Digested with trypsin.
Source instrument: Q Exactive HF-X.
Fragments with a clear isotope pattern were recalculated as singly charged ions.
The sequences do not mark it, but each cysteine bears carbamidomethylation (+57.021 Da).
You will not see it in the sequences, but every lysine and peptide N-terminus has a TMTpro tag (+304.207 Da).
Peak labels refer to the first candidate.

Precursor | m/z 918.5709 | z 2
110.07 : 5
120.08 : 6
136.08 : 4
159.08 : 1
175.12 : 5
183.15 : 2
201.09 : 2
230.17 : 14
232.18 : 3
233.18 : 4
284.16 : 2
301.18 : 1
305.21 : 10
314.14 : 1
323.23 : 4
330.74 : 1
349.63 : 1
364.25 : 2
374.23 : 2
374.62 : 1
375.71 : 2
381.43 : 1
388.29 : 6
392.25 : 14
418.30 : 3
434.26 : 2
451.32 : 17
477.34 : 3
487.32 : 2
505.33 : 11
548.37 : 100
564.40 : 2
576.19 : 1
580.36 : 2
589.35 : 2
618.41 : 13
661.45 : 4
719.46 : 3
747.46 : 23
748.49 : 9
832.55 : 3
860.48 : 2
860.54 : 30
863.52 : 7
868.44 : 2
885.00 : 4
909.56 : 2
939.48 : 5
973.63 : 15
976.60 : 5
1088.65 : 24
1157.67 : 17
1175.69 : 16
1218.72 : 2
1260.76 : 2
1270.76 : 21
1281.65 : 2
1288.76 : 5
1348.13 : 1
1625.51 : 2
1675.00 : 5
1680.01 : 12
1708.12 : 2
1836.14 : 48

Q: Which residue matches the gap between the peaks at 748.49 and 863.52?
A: Delta = 115.03; match: aspartate (D) (residue mass 115.03).

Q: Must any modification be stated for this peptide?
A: None.

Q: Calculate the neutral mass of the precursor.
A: Neutral mass: 1835.127 Da; formula: (m/z − 1.00728) × 2.

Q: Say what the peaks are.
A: 451.32 -> y(1) +K, 548.37 -> y(2) +P, 661.45 -> y(3) +I, 748.49 -> y(4) +S, 863.52 -> y(5) +D, 976.60 -> y(6) +I, 1218.72 -> y(8) +EL, 392.25 -> b(1) +S, 505.33 -> b(2) +I, 618.41 -> b(3) +L, 747.46 -> b(4) +E, 860.54 -> b(5) +L, 973.63 -> b(6) +I, 1088.65 -> b(7) +D, 1175.69 -> b(8) +S, 1288.76 -> b(9) +I, 487.32 -> b(2)-H2O, 1157.67 -> b(8)-H2O, 1270.76 -> b(9)-H2O, 364.25 -> a(1), 477.34 -> a(2), 719.46 -> a(4), 832.55 -> a(5), 909.56 -> precursor-H2O++, 1836.14 -> precursor, 305.21 -> whole tag

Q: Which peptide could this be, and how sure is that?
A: SILELIDSIPK (near certain)

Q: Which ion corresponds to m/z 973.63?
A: m/z 973.63 is due to b(6), that is, the first 6 residues (SILELI), charge 1+.